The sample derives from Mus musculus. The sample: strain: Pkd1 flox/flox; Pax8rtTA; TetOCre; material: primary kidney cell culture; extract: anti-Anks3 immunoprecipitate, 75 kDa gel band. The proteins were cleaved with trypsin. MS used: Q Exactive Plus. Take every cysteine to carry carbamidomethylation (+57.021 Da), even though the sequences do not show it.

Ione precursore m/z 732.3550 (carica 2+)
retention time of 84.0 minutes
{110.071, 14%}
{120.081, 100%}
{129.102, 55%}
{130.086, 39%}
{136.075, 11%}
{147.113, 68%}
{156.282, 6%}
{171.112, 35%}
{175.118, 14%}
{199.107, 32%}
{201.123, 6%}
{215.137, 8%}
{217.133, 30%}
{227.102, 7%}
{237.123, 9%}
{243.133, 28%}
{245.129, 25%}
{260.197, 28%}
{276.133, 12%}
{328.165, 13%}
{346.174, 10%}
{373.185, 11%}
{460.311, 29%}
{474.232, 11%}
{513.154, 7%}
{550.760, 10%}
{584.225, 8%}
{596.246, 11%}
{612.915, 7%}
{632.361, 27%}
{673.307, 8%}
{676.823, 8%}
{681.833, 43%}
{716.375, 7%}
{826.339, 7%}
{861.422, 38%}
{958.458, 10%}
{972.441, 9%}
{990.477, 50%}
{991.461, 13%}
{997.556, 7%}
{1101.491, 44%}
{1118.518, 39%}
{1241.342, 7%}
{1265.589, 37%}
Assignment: TPFQENDGDSLLK
Certainty: very strong
Mods: none
Precursor mass error: +1.0 ppm
Intensity explained: 80%
Backbone bonds with an ion: 9 of 12
Protein: LIM and calponin homology domains-containing protein 1 (Limch1, Q3UH68)
Organism: Mus musculus
Observed mass: 1462.695 Da
Residues the ladder does not order: N6-D7, G8-D9, S10-L11
Peak labels:
immonium F	120.081
y1-H2O	129.102
y1-NH3	130.086
y1	147.113
a2	171.112
b2	199.107
int. SL	201.123
int. PF-CO	217.133
int. PF	245.129
y2	260.197
int. FQ	276.133
b3-H2O	328.165
b3	346.174
int. PFQ	373.185
y4	460.311
b4	474.232
y10-H2O²⁺	550.760
y6	632.361
y12-NH3²⁺	673.307
y12²⁺	681.833
y8	861.422
y9	990.477
y10-NH3	1101.491
y10	1118.518
y11	1265.589